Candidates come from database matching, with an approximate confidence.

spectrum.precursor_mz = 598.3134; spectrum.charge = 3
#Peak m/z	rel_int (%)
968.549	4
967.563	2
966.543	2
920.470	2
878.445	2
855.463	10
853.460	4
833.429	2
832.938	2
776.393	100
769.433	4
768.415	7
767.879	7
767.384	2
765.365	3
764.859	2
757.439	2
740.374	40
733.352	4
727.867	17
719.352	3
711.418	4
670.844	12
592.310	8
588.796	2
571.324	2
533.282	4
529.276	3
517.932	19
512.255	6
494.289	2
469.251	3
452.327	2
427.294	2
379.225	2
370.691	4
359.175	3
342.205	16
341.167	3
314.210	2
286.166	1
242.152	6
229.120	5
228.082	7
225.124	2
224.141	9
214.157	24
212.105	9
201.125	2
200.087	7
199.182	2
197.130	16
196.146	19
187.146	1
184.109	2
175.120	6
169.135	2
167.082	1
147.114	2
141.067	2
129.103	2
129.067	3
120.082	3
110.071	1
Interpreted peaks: 120.082: imm. F | 175.120: y1 | 184.109: int PN-CO | 212.105: int PN | 214.157: a2 | 224.141: b2-H2O | 225.124: b2-NH3 | 242.152: b2 | 359.175: int PNF | 469.251: y7^2+ | 494.289: y3 | 517.932: y12^3+ | 533.282: y8^2+ | 588.796: y9-NH3^2+ | 592.310: parent-H2O^3+ | 670.844: y10^2+ | 719.352: y11-NH3^2+ | 727.867: y11^2+ | 767.384: y12-H2O^2+ | 767.879: y12-NH3^2+ | 776.393: y12^2+ | 832.938: y13^2+ | 833.429: y6-NH3 | 920.470: y7-NH3
Assignment: QLPNFQQSVQEYRR
Probability correct: 0.99
Modifications: none; Elemental formula: C78H121N25O24; Precursor error: +9.3 ppm; Backbone bonds with an ion: 8 of 13; Protein match: Zinc phosphodiesterase ELAC protein 2 (ELAC2, Q9BQ52); Residues whose order the peaks leave open: F5-Q6, S8-E11, Y12-R13

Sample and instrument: Organism: Homo sapiens. Fragmentation was carried out by HCD.